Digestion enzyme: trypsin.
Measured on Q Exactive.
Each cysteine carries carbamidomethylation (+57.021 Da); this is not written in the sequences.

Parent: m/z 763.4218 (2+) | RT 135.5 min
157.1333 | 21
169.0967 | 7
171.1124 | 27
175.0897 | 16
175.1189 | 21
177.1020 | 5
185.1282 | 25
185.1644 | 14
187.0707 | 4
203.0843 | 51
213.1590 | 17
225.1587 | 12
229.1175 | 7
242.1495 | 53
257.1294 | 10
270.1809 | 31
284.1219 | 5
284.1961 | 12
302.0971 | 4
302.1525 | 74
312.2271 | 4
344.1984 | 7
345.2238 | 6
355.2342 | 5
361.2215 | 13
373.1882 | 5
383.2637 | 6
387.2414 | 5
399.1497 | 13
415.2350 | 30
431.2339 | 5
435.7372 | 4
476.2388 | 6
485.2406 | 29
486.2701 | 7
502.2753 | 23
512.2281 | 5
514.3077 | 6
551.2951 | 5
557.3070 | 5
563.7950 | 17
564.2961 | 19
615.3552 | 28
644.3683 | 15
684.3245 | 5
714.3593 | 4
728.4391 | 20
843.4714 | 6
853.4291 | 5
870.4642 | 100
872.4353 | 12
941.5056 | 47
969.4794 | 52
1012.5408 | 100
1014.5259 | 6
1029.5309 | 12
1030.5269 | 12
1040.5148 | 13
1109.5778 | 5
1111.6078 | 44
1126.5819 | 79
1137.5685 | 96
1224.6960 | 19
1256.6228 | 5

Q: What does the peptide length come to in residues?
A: Peptide length = 15 residues.

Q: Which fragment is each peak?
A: {"y8": 870.4642, "y10": 1012.5408, "b3": 302.1525, "internal VAA": 242.1495, "b2": 203.0843, "y9": 941.5056, "y11": 1111.6078, "b4": 415.2350, "y1": 175.1189, "y12": 1224.6960, "internal VL": 213.1590, "a2": 175.0897, "y6": 644.3683, "internal VL-CO": 185.1644, "internal LVA": 284.1961, "internal AP": 169.0967, "internal MVL": 344.1984, "y3": 345.2238, "internal VLVA": 383.2637, "b5": 514.3077, "a4": 387.2414, "internal PEG": 284.1219, "internal LVAA": 355.2342, "internal VLV": 312.2271, "y8++": 435.7372, "internal EG": 187.0707}

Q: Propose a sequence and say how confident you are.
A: AMVLVAAPEGIEAVR
How sure: near certain
Another precursor seems to contribute: GLVEPGEDILAAANR (2+, m/z 762.90): b2 171.1124, b3 270.1809, y4 431.2339, y5 502.2753, y6 615.3552, y7 728.4391, y8 843.4714, y10 1029.5309, y11 1126.5819